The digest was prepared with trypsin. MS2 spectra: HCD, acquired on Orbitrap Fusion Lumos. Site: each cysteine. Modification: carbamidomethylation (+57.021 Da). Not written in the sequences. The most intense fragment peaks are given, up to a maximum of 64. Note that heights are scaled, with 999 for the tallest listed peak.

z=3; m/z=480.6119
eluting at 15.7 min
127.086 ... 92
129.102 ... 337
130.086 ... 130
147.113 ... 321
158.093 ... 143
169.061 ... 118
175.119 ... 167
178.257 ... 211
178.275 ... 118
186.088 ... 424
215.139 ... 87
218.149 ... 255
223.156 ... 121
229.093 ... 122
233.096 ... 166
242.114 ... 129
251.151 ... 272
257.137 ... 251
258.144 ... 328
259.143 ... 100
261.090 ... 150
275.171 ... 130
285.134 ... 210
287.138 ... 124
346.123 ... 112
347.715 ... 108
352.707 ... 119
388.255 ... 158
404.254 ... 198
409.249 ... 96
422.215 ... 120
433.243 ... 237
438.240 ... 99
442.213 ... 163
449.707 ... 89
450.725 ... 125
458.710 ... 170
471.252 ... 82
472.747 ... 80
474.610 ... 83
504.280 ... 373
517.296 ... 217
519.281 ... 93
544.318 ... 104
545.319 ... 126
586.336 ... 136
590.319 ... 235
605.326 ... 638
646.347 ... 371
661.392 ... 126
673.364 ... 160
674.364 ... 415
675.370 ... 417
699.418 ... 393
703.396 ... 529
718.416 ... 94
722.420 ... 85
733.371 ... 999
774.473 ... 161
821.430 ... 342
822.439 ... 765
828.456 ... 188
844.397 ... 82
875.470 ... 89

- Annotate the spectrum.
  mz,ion
129.102,y1-H2O
130.086,y1-NH3
147.113,y1
218.149,y2
223.156,a2
251.151,b2
352.707,b6-H2O++
409.249,b7-H2O++
433.243,y4
474.610,parent-H2O+++
504.280,y5
586.336,y11-H2O++
605.326,y6
718.416,y7
722.420,b6

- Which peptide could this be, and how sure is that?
    LHKLETLTASQAK	99%

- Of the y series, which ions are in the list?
  y1, y2, y4, y5, y6 and y7.

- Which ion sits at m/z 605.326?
  The ion at m/z 605.326 is y6, corresponding to the last 6 residues (TASQAK), charge 1+.

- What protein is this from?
  Acyl-CoA-binding domain-containing protein 5 (Acbd5, Q5XG73), residues 444 to 456.

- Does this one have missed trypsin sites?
  1; cleavage was missed after K3.